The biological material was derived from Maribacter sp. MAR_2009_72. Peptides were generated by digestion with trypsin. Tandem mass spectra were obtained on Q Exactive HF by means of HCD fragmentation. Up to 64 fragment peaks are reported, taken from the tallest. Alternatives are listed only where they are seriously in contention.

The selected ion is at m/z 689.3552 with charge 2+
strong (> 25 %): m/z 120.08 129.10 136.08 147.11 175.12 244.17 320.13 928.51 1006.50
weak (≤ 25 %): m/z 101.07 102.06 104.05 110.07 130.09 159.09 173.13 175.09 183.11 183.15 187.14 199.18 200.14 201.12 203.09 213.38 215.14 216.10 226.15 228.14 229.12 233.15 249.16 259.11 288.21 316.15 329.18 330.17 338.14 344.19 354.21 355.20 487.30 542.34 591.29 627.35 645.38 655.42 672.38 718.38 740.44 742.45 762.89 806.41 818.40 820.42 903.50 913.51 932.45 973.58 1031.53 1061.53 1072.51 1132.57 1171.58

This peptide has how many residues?
12 amino acid residues.

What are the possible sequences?
* KAFEDLNNVNTL [99%]

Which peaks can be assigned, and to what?
102.06 E immonium; 120.08 F immonium; 183.11 b2-NH3; 200.14 b2; 215.14 y2-H2O; 233.15 y2; 329.18 y3-H2O; 330.17 y3-NH3; 591.29 b5; 818.40 b7; 932.45 b8; 1031.53 b9

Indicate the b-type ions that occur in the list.
b2, b5, b7, b8 and b9.

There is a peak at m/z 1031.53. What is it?
Peak m/z 1031.53 -> b9: the first 9 residues (KAFEDLNNV), charge 1+.

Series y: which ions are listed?
y2.